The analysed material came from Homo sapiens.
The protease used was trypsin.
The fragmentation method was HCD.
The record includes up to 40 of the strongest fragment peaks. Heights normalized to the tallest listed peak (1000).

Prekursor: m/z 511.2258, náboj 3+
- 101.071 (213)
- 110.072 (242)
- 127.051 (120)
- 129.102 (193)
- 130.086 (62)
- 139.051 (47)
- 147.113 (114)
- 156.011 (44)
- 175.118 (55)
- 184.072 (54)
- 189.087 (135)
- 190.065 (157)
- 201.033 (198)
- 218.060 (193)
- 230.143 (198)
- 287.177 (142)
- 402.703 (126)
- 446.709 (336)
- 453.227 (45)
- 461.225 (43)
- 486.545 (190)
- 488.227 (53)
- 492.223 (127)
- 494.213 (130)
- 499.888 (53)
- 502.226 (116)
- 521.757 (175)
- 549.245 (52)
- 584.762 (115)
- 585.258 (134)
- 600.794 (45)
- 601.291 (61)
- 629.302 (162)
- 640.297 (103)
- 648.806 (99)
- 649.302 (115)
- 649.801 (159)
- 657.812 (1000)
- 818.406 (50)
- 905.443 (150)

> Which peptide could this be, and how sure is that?
GC[Carbamidomethyl]GGGTHSSDRNQAK, probability 99%

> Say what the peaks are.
{"y1 +K": 147.113, "y7": 818.406, "y8 +S": 905.443, "y8++": 453.227, "y9++ +H": 521.757, "y11++ +GT": 600.794, "y12++ +G": 629.302, "y13++ +G": 657.812, "y14+++ +C[Carbamidomethyl]": 492.223, "b2 +GC[Carbamidomethyl]": 218.060, "y1-H2O": 129.102, "y1-NH3": 130.086, "y13-H2O++": 648.806, "y13-NH3++": 649.302, "a2": 190.065, "Imm-Q": 101.071, "Imm-H": 110.072, "y11++ M+1": 601.291, "y13-NH3++ M+1": 649.801}